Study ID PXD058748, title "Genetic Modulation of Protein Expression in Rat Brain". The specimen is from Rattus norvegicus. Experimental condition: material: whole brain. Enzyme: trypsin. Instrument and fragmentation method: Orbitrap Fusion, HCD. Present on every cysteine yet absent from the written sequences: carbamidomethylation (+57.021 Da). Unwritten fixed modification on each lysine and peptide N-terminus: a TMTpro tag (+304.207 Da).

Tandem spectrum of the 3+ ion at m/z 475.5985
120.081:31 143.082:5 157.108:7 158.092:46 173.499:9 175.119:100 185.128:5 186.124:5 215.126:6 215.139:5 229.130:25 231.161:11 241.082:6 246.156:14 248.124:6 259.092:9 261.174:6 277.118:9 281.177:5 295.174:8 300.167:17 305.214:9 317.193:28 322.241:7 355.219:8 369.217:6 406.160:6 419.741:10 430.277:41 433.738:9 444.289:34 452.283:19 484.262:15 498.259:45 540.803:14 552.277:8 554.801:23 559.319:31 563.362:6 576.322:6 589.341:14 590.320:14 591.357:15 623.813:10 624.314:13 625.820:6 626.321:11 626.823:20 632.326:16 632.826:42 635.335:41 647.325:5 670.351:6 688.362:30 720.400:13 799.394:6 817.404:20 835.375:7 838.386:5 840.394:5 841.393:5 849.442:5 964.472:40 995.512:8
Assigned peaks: 175.12 [y1], 246.16 [y2], 317.19 [y3], 430.28 [y4], 559.32 [y5], 688.36 [y6], 817.40 [y7], 964.47 [y8], 231.16 [b1^2], 369.22 [b3^2], 433.74 [b4^2], 995.51 [b5], 498.26 [b5^2], 554.80 [b6^2], 590.32 [b7^2], 157.11 [y1-18], 158.09 [y1-17], 229.13 [y2-17], 300.17 [y3-17], 670.35 [y6-18], 799.39 [y7-18], 591.36 [b2-17], 720.40 [b3-17], 849.44 [b4-17], 143.08 [AA internal], 185.13 [LA internal], 241.08 [EE-18 internal], 259.09 [EE internal], 277.12 [FE internal], 406.16 [FEE internal], 120.08 [Imm-F], 305.21 [intact tag]
ID: RFEEELAAR
Certainty: 0.99
Mods: only the fixed ones | Molecular formula: C56[13C]7H102N16[15N]2O19 | Precursor error: -0.5 ppm | Backbone bonds with an ion: 8 of 8 | From protein: Nucleobindin-1 (Nucb1, Q63083) | Organism: Rattus norvegicus | Measured neutral mass: 1423.774 Da | Stretches of unproven order: none